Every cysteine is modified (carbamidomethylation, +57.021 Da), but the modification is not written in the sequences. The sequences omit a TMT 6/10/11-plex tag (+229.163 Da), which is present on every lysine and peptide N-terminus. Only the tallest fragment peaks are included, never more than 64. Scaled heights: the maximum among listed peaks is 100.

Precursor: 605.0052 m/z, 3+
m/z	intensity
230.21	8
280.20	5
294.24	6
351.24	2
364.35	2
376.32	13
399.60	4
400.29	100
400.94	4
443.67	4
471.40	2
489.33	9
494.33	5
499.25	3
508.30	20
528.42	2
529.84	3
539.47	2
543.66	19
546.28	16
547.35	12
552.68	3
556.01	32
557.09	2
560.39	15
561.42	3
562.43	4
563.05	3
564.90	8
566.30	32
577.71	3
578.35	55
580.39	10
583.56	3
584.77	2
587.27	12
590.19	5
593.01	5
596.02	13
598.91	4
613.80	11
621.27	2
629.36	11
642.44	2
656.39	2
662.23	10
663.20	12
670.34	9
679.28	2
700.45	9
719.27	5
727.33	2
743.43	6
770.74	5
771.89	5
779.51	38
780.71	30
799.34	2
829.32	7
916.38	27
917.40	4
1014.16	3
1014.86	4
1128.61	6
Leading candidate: KPDSEAS(ph)ALK, almost certain, 99%
Molecular formula: C68[13C]12H137N15[15N]3O26P; Calculated mass: 1812.0003 Da; Precursor error: -3.6 ppm; Matched intensity: 36%; Species: Homo sapiens; Residues the ladder does not order: P2-A6
Annotation:
230.21	8	?
280.20	5	?
294.24	6	b1^2
351.24	2	?
364.35	2	?
376.32	13	y1
399.60	4	?
400.29	100	?
400.94	4	?
443.67	4	?
471.40	2	y2-H2O
489.33	9	y2
494.33	5	?
499.25	3	?
508.30	20	?
528.42	2	?
529.84	3	?
539.47	2	?
543.66	19	b6^2
546.28	16	?
547.35	12	?
552.68	3	?
556.01	32	?
557.09	2	?
560.39	15	y3
561.42	3	y3 M+1
562.43	4	?
563.05	3	?
564.90	8	y9-H3PO4^2
566.30	32	?
577.71	3	?
578.35	55	b7-H3PO4^2
580.39	10	?
583.56	3	?
584.77	2	?
587.27	12	b1
590.19	5	?
593.01	5	?
596.02	13	?
598.91	4	?
613.80	11	y9^2 or b8-H3PO4^2
621.27	2	?
629.36	11	y4-H3PO4
642.44	2	?
656.39	2	a2
662.23	10	?
663.20	12	b8^2
670.34	9	b9-H3PO4^2
679.28	2	?
700.45	9	y5-H3PO4
719.27	5	b9^2
727.33	2	y4
743.43	6	?
770.74	5	?
771.89	5	?
779.51	38	?
780.71	30	?
799.34	2	?
829.32	7	?
916.38	27	y7-H3PO4
917.40	4	y7-H3PO4 M+1
1014.16	3	?
1014.86	4	?
1128.61	6	y9-H3PO4

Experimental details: The sample under study is from Homo sapiens. Conditions of this sample: strain: HEK293T; material: cells; extract: phosphopeptide enrichment (Fe-NTA); fraction: 6. The proteins were cleaved with trypsin. Measured on Orbitrap Fusion Lumos (CID). Fragment masses are of low resolution, good to about 0.5 m/z.